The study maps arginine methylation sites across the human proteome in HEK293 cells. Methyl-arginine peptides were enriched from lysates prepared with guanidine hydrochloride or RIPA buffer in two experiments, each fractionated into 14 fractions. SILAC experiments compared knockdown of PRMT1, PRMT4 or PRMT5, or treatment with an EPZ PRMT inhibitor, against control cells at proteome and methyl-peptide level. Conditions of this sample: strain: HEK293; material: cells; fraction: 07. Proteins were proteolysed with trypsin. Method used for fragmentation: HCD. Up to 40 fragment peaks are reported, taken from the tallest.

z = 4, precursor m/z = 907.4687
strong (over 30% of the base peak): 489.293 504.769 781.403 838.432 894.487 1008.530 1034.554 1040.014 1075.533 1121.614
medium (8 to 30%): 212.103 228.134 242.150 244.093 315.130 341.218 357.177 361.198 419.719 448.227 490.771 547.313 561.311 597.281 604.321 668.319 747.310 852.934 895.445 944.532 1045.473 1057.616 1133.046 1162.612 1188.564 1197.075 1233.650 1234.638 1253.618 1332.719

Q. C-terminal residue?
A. Residue: lysine (K).

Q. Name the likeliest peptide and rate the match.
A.
- LM(+15.99)HQAALLGGLIQDAPNYGWEVAQPVPHDWRK: almost certain

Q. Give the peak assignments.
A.
212.103  int PN
228.134  int LGG
242.150  int IQ
244.093  int QD
315.130  int QDA
341.218  int LLGG
357.177  int IQD
419.719  y_6(2+)
489.293  y_3
504.769  b_10(2+)
561.311  b_11(2+)
597.281  b_5
604.321  y_4
668.319  b_6
747.310  int PNYGWE
781.403  b_7
838.432  y_6
852.934  y_14(2+)
894.487  b_8
944.532  b_10-64
1008.530  b_10
1034.554  y_8
1040.014  y_17(2+)
1057.616  b_11-64
1075.533  y_18(2+)
1121.614  b_11
1133.046  y_19(2+)
1162.612  y_9
1188.564  y_20-17(2+)
1197.075  y_20(2+)
1233.650  y_10
1253.618  y_21(2+)
1332.719  y_11

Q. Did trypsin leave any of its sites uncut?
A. It contains 1, located after R31.

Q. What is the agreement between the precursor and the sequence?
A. Taking 907.4636 as the calculated m/z, the error equals +5.6 ppm.

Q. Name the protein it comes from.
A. Thioredoxin reductase 2, mitochondrial (TXNRD2, Q9NNW7), residues 96 to 127.